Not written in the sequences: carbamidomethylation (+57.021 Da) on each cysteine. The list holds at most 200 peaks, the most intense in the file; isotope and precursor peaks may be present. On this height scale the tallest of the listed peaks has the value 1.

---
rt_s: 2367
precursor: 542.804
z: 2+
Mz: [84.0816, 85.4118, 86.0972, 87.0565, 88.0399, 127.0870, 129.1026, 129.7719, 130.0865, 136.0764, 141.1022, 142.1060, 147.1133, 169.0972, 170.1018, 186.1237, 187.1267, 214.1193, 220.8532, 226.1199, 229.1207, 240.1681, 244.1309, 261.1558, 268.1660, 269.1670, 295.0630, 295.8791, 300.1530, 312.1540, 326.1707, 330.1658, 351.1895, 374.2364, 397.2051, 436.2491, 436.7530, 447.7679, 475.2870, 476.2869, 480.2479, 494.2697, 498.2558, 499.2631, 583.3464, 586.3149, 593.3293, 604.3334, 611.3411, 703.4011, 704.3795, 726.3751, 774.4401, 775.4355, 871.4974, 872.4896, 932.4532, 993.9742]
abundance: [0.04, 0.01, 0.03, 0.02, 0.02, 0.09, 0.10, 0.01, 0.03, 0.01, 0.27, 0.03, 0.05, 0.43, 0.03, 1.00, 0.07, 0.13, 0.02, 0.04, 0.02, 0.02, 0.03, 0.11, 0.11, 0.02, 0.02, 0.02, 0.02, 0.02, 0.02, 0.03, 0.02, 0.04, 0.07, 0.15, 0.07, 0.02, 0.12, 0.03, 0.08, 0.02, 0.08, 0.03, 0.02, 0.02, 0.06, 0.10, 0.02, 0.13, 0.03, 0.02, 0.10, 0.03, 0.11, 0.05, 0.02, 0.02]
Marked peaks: 84.08: K-NH3 immonium, 86.10: L/I immonium, 87.06: a_1, 129.10: y_1-H2O, 130.09: y_1-NH3, 141.10: PA-CO internal, 142.11: PA-CO internal isotope, 147.11: y_1, 169.10: PA internal, 170.10: PA internal isotope, 186.12: a_2, 187.13: a_2 isotope, 214.12: b_2, 229.12: VE internal, 244.13: y_2-NH3, 261.16: y_2, 268.17: VPA internal, 269.17: VPA internal isotope, 312.15: VET-H2O internal, 330.17: VET internal, 374.24: y_3, 436.25: y_8++, 436.75: y_8++ isotope, 475.29: y_4, 476.29: y_4 isotope, 498.26: PAVET internal, 499.26: PAVET internal isotope, 586.31: y_5-H2O, 604.33: y_5, 611.34: PAVETL internal, 703.40: y_6, 774.44: y_7, 871.50: y_8
ID: NVPAVETLNK
Certainty: almost certain
Also possible: none close
Elemental formula: C47H81N13O16
Matched intensity: 83%
Cleavages seen: 8 of 9
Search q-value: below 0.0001
Order not fixed by the main ion series: N1-V2

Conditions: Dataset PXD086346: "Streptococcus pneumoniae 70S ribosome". Sample from Streptococcus pneumoniae TIGR4. Recorded for this sample: strain: TIGR4; material: purified 70S ribosome; genotype: wild type; extract: in-gel trypsin digest, three gel slices. Digest: trypsin. Note that the instrument was Q Exactive HF.